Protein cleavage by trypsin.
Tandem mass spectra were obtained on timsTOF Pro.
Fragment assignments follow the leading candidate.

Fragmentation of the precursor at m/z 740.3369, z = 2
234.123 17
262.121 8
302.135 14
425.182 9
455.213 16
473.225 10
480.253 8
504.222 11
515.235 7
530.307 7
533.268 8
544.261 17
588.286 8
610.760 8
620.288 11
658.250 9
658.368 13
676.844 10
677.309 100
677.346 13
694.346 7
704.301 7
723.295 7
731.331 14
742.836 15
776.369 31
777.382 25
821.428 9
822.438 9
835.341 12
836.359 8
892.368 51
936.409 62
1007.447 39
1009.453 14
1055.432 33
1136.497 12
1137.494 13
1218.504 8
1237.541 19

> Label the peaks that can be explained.
y5 = 620.288; y6 +G = 677.309; y7 +V = 776.369; y8 +C(cam) = 936.409; y9 +A = 1007.447; y9 2+ = 504.222; y10 +E = 1136.497; y11 +T = 1237.541; b4 = 473.225; b5 +A = 544.261; b6 +C(cam) = 704.301; y11-NH3 2+ = 610.760; b4-H2O = 455.213; precursor-H2O 2+ = 731.331; int(TEA) = 302.135; y10 isotope = 1137.494

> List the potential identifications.
EITEAC(cam)VGSEEQK
Confidence: 99%
Lower-ranked matches: n/a
Likely also present: NFYYGSC(cam)GGNANR, 2+, precursor 740.31. Ions: b3 = 425.182; y6 = 588.286; y8 = 835.341; y9 = 892.368; y10 = 1055.432